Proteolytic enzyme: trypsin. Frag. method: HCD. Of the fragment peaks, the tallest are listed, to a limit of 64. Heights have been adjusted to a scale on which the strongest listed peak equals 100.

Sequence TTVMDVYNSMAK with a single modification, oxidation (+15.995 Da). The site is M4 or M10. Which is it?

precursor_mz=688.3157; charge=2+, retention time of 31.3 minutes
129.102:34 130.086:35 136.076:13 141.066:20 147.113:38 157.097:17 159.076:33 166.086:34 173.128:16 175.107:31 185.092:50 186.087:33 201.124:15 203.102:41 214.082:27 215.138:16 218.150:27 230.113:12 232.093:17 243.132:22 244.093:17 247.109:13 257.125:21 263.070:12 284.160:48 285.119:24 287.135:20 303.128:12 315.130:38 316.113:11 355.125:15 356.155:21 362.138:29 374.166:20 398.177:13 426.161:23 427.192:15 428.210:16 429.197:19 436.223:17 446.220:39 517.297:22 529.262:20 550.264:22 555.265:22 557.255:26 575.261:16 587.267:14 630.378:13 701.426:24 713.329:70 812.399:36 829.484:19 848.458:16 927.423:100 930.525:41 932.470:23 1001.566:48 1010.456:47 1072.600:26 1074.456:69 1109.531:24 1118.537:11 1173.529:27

On the basis of y(6) at 713.329, y(7) at 812.399 and y(8) at 927.423, the site that fits is M4, not M10. The modification sits at M4, so the peptide is TTVM[+15.9949]DVYNSMAK.

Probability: 0.99
Fragment assignments: 927.423: y(8), 713.329: y(6), 1074.456: y(9), 185.092: b(2)-18, 284.160: b(3)-18, 1010.456: y(9)-64, 203.102: b(2), 147.113: y(1), 812.399: y(7), 130.086: y(1)-17, 129.102: y(1)-18, 175.107: a(2), 362.138: int VM[+15.9949]D, 218.150: y(2), 1173.529: y(10), 1109.531: y(10)-64, 550.264: y(5), 555.265: y(10)-64^2, 436.223: y(4), 201.124: y(2)-17, 587.267: y(10)^2, 136.076: imm. Y